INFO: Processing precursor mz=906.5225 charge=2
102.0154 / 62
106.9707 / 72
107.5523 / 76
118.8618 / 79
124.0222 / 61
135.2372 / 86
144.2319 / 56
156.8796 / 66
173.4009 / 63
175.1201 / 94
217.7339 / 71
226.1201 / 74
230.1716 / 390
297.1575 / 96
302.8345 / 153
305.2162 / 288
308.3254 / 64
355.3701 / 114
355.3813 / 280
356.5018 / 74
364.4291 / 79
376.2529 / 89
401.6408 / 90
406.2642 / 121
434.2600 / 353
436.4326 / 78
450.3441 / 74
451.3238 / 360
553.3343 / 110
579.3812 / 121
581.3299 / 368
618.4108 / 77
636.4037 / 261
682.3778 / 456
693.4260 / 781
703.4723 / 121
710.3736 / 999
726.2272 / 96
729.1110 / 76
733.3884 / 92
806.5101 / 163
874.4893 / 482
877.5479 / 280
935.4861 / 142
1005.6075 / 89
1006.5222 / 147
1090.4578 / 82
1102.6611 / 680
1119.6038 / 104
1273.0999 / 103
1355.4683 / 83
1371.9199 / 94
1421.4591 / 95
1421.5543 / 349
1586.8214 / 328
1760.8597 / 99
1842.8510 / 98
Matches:
* [TMTpro]-EFEPQAIGGGAK[TMTpro] [90%]
Mods: a TMTpro tag on the N-terminus and a TMTpro tag on K12
Chemical formula: C69[13C]14H132N16[15N]4O24
Calculated mass: 1811.0074 Da
Error: +12.7 ppm
Share of listed intensity explained: 57%
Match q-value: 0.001
Taxon: Mus musculus
Stretches of unproven order: G10-A11
Ion assignments: internal PQ at 226.1201 | internal PQA at 297.1575 | cleaved tag at 305.2162 | a1 at 406.2642 | b1 at 434.2600 | y1 at 451.3238 | a2 at 553.3343 | y3 at 579.3812 | b2 at 581.3299 | y4 at 636.4037 | a3 at 682.3778 | y5 at 693.4260 | b3 at 710.3736 | y6 at 806.5101 | y7 at 877.5479 | b5 at 935.4861 | y8 at 1005.6075 | b6 at 1006.5222 | y9 at 1102.6611 | b7 at 1119.6038

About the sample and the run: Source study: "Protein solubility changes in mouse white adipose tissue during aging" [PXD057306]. Sample from Mus musculus. Conditions of this sample: run type: fraction series; material: white adipose tissue; fraction: basic pH reverse phase fraction 26. Digested with trypsin. Acquisition details: instrument Q Exactive HF, fragmentation HCD.